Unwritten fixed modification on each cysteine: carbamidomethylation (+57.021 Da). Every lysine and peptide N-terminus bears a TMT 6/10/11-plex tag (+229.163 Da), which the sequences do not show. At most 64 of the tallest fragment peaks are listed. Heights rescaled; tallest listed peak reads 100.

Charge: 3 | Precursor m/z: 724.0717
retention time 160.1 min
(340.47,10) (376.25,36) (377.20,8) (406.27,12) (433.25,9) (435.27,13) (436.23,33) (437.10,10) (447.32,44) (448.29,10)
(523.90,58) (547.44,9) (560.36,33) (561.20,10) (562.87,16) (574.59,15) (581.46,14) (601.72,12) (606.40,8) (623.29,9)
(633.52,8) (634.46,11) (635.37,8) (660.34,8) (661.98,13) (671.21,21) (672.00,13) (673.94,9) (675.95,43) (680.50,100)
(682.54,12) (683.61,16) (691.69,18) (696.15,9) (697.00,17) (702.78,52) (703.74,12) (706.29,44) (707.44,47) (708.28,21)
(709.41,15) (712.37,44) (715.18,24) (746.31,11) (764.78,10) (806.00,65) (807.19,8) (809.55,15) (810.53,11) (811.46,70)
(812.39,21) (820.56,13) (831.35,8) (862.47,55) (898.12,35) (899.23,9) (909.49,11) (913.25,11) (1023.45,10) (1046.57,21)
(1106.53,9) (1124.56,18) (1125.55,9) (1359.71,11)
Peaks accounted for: 376.25 = y1 +K, 447.32 = y2 +A, 560.36 = y3 +L, 707.44 = y4 +M[+15.9949], 820.56 = y5 +I, 1046.57 = y7 +PE, 523.90 = y7(2+), 574.59 = y8(2+) +T, 1359.71 = y10 +PD, 581.46 = b3 +TIH, 811.46 = b5 +VM, 406.27 = b5(2+), 1023.45 = b7 +PD, 1124.56 = b8 +T, 562.87 = b8(2+), 675.95 = b10(2+) +PE, 806.00 = b12(2+) +IM[+15.9949], 862.47 = b13(2+) +L, 898.12 = b14(2+) +A, 1106.53 = b8-H2O, 680.50 = y10(2+) or b4, 377.20 = y1+i, 448.29 = y2+i, 561.20 = y3+i, 708.28 = y4+i, 812.39 = b5+i, 1125.55 = b8+i
Top hit: TIHVMPDTPEIM[+15.9949]LAK (0.99)
PTMs: oxidation on M12; Elemental formula: C91[13C]8H166N20[15N]2O27S2; Calculated monoisotopic mass: 2169.1943 Da; Matched intensity: 59%; Bond coverage: 9 of 14; Protein: Nebulin (Neb, A0A571BF58); Location: 3700-3714; Measured neutral mass: 2169.193 Da; Order taken from the database: T1-H3, V4-M5, P6-D7, P9-E10

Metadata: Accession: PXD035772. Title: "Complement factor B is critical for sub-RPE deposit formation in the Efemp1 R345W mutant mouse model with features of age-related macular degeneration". Species of origin: Mus musculus. Protease for the digest: trypsin. Instrument: Orbitrap Fusion Lumos (fragmentation by CID). Low-resolution MS/MS; allow 0.5 m/z on fragment masses.